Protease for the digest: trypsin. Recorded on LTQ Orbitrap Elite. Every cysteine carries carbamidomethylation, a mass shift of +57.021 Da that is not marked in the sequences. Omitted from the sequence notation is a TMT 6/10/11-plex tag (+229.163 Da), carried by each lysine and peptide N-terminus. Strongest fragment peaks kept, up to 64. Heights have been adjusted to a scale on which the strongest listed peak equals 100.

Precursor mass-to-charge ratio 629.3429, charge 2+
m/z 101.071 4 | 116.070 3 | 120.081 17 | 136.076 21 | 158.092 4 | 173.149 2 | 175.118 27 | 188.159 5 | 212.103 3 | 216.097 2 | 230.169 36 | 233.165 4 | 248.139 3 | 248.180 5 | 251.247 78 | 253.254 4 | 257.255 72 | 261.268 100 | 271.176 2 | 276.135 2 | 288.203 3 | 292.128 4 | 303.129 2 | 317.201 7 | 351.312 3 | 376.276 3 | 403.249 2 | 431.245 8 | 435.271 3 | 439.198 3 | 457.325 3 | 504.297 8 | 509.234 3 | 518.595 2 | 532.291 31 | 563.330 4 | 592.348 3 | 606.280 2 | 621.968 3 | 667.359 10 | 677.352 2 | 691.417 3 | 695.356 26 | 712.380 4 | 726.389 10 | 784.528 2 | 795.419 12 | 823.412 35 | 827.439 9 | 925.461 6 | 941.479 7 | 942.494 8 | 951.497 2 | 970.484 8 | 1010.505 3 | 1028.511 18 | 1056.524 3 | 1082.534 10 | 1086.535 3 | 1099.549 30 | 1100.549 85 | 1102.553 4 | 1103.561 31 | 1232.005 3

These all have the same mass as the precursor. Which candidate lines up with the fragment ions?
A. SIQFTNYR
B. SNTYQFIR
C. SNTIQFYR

SNTYQFIR, labeled B. Looking at matched b and y ions, we get 3 for A, 13 for B and 7 for C.

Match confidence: secure
Peak annotations: 101.07 = Q immonium; 120.08 = F immonium; 136.08 = Y immonium; 158.09 = y1-NH3; 175.12 = y1; 230.17 = tag ion; 271.18 = y2-NH3; 288.20 = y2; 317.20 = b1; 403.25 = a2; 431.25 = b2; 435.27 = y3; 439.20 = YQF internal; 504.30 = a3; 532.29 = b3; 563.33 = y4; 667.36 = a4; 677.35 = b4-H2O; 695.36 = b4; 726.39 = y5; 795.42 = a5; 823.41 = b5; 827.44 = y6; 941.48 = y7; 970.48 = b6